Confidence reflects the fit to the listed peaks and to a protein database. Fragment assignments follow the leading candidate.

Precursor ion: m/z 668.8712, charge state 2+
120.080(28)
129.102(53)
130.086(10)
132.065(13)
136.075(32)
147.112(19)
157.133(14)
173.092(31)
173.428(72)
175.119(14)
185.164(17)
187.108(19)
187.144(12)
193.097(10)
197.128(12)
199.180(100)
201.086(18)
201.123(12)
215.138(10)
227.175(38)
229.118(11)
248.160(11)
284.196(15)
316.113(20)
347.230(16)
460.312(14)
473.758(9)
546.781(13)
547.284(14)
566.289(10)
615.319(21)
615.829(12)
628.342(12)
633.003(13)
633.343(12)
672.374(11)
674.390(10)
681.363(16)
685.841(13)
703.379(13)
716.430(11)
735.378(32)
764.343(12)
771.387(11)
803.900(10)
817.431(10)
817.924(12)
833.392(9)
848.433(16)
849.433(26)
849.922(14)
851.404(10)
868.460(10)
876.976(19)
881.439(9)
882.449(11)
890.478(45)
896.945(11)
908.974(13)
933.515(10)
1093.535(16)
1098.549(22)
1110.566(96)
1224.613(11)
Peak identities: y1-H2O at 129.102; y1-NH3 at 130.086; imm(Y) at 136.075; y1 at 147.112; a2 at 199.180; b2 at 227.175; y2 at 248.160; b3 at 284.196; y3 at 347.230; y4 at 460.312; y10-H2O++ at 546.781; y10-H2O++ M+1 at 547.284; y8 at 890.478; y10-NH3 at 1093.535; y10 at 1110.566
Putative peptide: LLGYDTDVIVTK
Match confidence: confident
PTMs: none | Chemical formula: C61H101N13O20 | Error: -0.5 ppm | Matched intensity: 39% | Residues whose order the peaks leave open: D5-V8

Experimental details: The digesting enzyme was trypsin. Run on Orbitrap Fusion.